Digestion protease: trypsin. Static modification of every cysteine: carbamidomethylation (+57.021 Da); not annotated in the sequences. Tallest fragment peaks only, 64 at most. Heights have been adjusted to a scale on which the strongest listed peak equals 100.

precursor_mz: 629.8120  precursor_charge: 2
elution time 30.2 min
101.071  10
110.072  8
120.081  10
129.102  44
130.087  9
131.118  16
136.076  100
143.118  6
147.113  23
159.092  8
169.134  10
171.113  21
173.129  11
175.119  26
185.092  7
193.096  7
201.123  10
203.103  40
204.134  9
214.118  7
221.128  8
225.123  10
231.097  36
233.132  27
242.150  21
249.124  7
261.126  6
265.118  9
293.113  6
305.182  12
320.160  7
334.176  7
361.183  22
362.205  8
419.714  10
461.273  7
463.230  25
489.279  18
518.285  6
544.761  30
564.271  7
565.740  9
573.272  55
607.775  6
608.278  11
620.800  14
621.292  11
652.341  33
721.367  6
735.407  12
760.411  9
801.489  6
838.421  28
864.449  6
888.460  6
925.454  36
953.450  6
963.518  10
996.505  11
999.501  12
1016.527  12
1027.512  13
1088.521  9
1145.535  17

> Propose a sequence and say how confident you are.
1) IGYSWYKGER [0.99]

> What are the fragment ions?
y1	175.119
y3	361.183
y4	489.279
y5	652.341
y6	838.421
y6 2+	419.714
y7	925.454
y7 2+	463.230
y8	1088.521
y8 2+	544.761
y9	1145.535
y9 2+	573.272
b2	171.113
b3	334.176
y9-H2O 2+	564.271
a2	143.118
imm Y	136.076
imm W	159.092

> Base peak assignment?
m/z 136.076 is labelled imm Y, which refers to the immonium ion of tyrosine.

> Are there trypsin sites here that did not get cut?
Yes, 1: after K7.

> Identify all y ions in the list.
y1, y3, y4, y5, y6, y7, y8 and y9.

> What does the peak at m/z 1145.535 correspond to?
The peak at m/z 1145.535 is the ion y9, which here means the last 9 residues (GYSWYKGER), charge 1+.